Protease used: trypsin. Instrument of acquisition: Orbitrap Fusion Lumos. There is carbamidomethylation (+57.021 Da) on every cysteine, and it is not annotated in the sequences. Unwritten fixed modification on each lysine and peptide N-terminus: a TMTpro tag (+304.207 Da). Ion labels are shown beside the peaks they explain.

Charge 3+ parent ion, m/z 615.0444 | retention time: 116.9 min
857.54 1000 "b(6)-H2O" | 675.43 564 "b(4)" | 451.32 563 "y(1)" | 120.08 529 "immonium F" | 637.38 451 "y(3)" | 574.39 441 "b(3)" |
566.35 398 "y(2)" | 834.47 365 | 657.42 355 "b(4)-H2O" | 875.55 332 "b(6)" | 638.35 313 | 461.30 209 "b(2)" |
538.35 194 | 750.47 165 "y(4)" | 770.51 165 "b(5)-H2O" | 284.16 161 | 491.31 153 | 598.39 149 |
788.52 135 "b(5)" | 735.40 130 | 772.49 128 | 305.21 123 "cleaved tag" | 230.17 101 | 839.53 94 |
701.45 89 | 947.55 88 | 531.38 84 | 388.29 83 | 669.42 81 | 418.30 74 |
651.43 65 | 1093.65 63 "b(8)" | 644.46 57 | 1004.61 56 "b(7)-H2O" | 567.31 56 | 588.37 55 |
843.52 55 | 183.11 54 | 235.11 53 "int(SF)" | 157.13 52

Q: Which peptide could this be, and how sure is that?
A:
  GVLTLSFALADK	99%
Probable second peptide in the scan: DFAPVIVEAFK (3+, m/z 615.37): b(2) 567.31, y(2) 598.39, b(3) 638.35, y(3) 669.42, b(4) 735.40, b(5) 834.47, b(6) 947.55